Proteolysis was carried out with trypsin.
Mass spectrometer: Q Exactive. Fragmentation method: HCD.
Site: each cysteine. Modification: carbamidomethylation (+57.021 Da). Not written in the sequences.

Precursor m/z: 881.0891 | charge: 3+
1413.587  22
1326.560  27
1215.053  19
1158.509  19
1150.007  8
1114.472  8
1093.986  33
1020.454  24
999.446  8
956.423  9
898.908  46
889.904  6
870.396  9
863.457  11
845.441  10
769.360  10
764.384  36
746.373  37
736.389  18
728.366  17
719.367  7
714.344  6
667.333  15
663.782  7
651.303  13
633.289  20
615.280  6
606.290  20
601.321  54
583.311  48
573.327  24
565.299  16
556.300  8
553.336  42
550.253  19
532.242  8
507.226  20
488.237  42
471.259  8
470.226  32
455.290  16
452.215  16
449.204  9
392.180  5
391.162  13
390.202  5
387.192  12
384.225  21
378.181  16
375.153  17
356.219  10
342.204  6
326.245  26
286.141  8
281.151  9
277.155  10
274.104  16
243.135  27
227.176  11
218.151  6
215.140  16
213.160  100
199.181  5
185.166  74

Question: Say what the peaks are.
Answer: 218.151 (y2 +AK), 378.181 (y3 +C), 507.226 (y4 +E), 606.290 (y5 +V), 769.360 (y6 +Y), 870.396 (y7 +T), 999.446 (y8 +E), 1114.472 (y9 +D), 1326.560 (y11 +PD), 663.782 (y11^2), 1413.587 (y12 +S), 898.908 (y16^2), 956.423 (y17^2 +D), 1020.454 (y19^2 +GA), 1093.986 (y20^2 +F), 1158.509 (y21^2 +E), 1215.053 (y22^2 +L), 213.160 (b2 +VL), 326.245 (b3 +L), 455.290 (b4 +E), 845.441 (b8), 764.384 (b15^2), 889.904 (y16-H2O^2), 1150.007 (y21-NH3^2), 185.166 (a2), 199.181 (int LL-CO), 215.140 (int LE-CO), 227.176 (int LL), 243.135 (int LE), 356.219 (int LLE), 384.225 (int PTGK), 390.202 (int LEF), 391.162 (int FGAD), 471.259 (int PTGKS)

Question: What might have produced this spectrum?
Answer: {"VLLEFGADPTGKSPDDETYVECAK": "99%"}